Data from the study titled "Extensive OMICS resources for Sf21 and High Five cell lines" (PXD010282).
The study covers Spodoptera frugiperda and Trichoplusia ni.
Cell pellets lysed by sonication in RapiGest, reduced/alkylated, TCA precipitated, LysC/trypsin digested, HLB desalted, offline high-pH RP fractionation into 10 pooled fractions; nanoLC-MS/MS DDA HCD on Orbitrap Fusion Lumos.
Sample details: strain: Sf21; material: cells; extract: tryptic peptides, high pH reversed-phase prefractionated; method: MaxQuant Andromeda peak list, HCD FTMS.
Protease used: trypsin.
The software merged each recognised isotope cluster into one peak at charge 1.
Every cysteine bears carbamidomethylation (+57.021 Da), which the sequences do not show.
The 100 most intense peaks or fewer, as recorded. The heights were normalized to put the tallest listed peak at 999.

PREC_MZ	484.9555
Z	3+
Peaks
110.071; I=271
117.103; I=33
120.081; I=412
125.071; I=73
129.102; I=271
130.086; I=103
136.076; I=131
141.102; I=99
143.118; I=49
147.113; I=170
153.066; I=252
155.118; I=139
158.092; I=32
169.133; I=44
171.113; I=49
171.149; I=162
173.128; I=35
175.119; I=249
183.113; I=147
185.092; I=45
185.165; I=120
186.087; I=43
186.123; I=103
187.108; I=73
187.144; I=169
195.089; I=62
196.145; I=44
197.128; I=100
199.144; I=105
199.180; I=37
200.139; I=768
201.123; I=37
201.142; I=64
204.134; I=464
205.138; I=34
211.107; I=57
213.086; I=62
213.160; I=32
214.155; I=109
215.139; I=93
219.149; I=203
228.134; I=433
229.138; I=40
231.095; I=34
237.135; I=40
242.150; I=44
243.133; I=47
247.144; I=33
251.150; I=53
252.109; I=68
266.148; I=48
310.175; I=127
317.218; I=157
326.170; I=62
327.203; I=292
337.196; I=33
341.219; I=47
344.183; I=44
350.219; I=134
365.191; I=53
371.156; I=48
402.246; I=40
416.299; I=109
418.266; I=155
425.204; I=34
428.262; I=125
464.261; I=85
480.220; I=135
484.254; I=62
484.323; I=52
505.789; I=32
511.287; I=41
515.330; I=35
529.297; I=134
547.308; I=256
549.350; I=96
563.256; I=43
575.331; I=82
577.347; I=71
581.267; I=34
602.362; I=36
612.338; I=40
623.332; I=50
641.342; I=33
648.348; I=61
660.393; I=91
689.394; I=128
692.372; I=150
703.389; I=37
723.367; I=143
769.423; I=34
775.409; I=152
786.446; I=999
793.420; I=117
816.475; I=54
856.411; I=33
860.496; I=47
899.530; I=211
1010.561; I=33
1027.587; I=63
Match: NIVVQLPSADIKR (prob. 99%)
Mass error: -0.9 ppm; Matched intensity: 33%; Bonds covered: 9 of 12; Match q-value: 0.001; From protein: Eukaryotic translation initiation factor 3 subunit J (LOC118266181, A0A9R0EV97); Residues: 169-181; Order not fixed by the main ion series: N1-I2, A9-D10, I11-K12
Ion assignments:
158.09,y1-NH3
175.12,y1
200.14,a2
201.14,a2 M+1
211.11,b2-NH3
228.13,b2
229.14,b2 M+1
310.18,b3-NH3
327.20,b3
341.22,internal-VQL
371.16,internal-PSAD
416.30,y3
505.79,y9-NH3^2
602.36,y5
612.34,internal-PSADIK
689.39,y6
769.42,y7-NH3
786.45,y7
899.53,y8
1010.56,y9-NH3
1027.59,y9